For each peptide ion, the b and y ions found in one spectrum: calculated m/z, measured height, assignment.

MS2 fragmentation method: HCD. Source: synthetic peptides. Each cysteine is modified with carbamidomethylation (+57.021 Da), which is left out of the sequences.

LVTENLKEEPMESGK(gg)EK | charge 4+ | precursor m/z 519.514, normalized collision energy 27
147.113	50	y1
213.160	390	b2
276.155	50	y2
288.161	20	y4++
314.207	30	b3
331.677	140	y5++
396.198	40	y6++
464.261	20	b8++
510.245	220	y8++
518.293	80	y3
528.782	250	b9++
557.293	50	b5
575.315	360	y4
577.309	380	b10++
621.632	150	y15+++
642.829	40	b11++
654.654	70	y16+++
662.347	999	y5
670.377	50	b6
703.335	60	y11++
759.877	60	y12++
791.389	569	y6
798.472	40	b7
816.898	290	y13++
881.420	80	y14++
922.430	100	y7
927.515	40	b8
931.944	50	y15++
1019.483	70	y8
1056.557	140	b9

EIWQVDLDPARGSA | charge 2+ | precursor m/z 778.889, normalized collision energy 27
243.134	129	b2
390.210	54	y4
429.213	161	b3
461.247	64	y5
557.272	236	b4
558.299	978	y6
656.340	129	b5
657.826	290	y12++
673.326	387	y7
786.410	258	y8
901.437	999	y9
1000.506	902	y10
1128.564	387	y11
1314.644	97	y12

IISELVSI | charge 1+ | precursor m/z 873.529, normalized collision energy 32
219.134	100	y2
227.175	310	b2
314.207	140	b3
318.202	30	y3
443.250	999	b4
556.334	280	b5
655.403	50	b6
742.435	30	b7